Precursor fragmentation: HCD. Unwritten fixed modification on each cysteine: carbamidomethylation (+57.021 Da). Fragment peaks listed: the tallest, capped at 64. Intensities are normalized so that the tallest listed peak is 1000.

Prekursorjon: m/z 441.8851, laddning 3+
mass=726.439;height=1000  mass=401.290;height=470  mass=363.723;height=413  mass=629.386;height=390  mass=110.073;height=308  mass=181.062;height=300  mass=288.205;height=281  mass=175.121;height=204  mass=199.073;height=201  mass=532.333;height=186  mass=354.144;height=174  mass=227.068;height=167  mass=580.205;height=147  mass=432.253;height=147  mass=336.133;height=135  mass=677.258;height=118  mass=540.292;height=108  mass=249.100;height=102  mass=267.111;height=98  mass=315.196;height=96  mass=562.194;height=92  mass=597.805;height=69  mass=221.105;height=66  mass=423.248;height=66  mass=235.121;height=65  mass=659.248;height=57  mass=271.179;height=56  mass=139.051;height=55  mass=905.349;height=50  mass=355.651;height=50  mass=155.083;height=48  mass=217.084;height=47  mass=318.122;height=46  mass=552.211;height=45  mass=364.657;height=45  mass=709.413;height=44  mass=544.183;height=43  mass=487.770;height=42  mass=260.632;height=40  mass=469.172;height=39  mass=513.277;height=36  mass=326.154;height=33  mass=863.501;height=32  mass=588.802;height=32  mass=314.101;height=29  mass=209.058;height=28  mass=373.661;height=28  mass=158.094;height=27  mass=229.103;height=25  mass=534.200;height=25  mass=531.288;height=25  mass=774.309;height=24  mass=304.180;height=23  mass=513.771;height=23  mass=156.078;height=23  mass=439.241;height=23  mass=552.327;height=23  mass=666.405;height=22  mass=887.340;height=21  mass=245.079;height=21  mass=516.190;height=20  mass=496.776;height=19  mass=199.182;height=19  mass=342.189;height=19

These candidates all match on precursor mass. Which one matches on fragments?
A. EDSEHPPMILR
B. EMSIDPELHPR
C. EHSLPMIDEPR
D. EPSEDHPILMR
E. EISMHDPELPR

Option A.

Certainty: 99%
Explained peaks:
110.073,imm H
158.094,y1-NH3
175.121,y1
217.084,a2
227.068,b2-H2O
229.103,int. PM
235.121,int. HP
245.079,b2
249.100,int. EH-H2O
267.111,int. EH
271.179,y2-NH3
288.205,y2
314.101,b3-H2O
315.196,y5²⁺
326.154,int. PPM
336.133,int. SEH-H2O
342.189,int. PMI
354.144,int. SEH
363.723,y6²⁺
401.290,y3
432.253,y7²⁺
439.241,int. PPMI
469.172,int. DSEH
487.770,y8-H2O²⁺
496.776,y8²⁺
531.288,y9-H2O²⁺
532.333,y4
540.292,y9²⁺
552.327,int. PPMIL
580.205,b5-H2O
588.802,y10-H2O²⁺
597.805,y10²⁺
629.386,y5
677.258,b6-H2O
709.413,y6-NH3
726.439,y6
774.309,b7-H2O
863.501,y7
905.349,b8-H2O